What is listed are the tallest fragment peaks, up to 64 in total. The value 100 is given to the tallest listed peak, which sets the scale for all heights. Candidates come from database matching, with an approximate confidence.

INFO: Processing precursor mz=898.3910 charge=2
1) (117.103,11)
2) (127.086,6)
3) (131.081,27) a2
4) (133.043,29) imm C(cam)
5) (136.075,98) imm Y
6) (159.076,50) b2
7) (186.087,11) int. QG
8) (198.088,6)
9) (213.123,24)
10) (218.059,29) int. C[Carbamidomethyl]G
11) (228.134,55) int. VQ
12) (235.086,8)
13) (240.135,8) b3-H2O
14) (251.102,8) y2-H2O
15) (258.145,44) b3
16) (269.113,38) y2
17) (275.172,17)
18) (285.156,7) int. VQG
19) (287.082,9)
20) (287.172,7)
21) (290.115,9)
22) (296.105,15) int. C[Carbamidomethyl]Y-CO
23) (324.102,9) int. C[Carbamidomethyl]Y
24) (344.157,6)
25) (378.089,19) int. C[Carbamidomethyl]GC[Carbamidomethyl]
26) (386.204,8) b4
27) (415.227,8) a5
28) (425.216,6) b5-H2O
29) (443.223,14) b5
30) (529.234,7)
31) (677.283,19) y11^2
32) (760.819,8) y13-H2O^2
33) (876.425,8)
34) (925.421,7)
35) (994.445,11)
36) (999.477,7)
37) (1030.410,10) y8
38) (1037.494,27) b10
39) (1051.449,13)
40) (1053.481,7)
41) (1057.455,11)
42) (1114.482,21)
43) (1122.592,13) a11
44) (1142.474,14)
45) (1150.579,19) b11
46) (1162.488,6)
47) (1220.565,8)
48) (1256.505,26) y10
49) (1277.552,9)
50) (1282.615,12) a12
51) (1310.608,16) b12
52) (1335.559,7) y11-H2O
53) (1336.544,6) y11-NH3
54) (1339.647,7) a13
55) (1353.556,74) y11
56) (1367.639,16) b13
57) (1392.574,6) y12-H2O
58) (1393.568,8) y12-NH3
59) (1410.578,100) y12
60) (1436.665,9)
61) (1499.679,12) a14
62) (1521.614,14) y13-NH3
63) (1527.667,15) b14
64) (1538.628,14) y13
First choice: SAVQGPPERDLC[Carbamidomethyl]GC[Carbamidomethyl]YS [very high, 99%]
Formula: C73H114N22O27S2
Precursor error: +0.5 ppm
Cleavages seen: 11 of 15
Order not shown by the fragments: S1-A2, P7-E8, R9-D10, Y15-S16

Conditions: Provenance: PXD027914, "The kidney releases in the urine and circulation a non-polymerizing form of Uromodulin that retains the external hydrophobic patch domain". Sample origin: Homo sapiens. Experimental condition: material: urine; method: Orbitrap Exploris 480, FAIMS 3 compensation voltages, 180 min gradient. Protein cleavage by trypsin. Fragmentation type: HCD.